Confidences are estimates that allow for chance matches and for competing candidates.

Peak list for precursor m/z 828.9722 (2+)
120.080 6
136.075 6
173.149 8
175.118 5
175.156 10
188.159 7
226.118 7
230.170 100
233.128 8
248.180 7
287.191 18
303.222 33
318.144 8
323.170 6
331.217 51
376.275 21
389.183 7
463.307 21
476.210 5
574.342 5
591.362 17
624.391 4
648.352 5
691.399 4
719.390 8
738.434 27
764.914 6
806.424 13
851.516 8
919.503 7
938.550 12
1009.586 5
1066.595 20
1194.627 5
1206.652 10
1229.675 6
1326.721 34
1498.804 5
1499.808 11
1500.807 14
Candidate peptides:
  (tmt)-TPYGASIFQSK(tmt) (confidence 0.99)
Elemental formula: C71[13C]8H123N15[15N]2O21; Mass error: +0.6 ppm; Matched intensity: 74%; Bond coverage: 9 of 10; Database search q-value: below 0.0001; Order not shown by the fragments: Y3-G4
Assigned peaks:
120.080 6 imm F
136.075 6 imm Y
173.149 8 ?
175.118 5 ?
175.156 10 ?
188.159 7 ?
226.118 7 ?
230.170 100 intact tag
233.128 8 ?
248.180 7 ?
287.191 18 ?
303.222 33 a1
318.144 8 internal-PYG
323.170 6 ?
331.217 51 b1
376.275 21 y1
389.183 7 internal-PYGA
463.307 21 y2
476.210 5 internal-PYGAS
574.342 5 y3-NH3
591.362 17 y3
624.391 4 ?
648.352 5 b4
691.399 4 a5
719.390 8 b5
738.434 27 y4
764.914 6 ?
806.424 13 b6
851.516 8 y5
919.503 7 b7
938.550 12 y6
1009.586 5 y7
1066.595 20 ?
1194.627 5 b9
1206.652 10 ?
1229.675 6 y9
1326.721 34 y10
1498.804 5 ?
1499.808 11 ?
1500.807 14 ?

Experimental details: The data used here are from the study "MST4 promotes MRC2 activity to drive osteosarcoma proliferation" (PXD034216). Sample species: Homo sapiens. Conditions of this sample: strain: SaOS-2; material: osteosarcoma cells; tmt mix: MST4 overexpression and empty vector control, three replicates each. Digested with trypsin. Peptides were fragmented with HCD and the spectra were recorded on Orbitrap Fusion.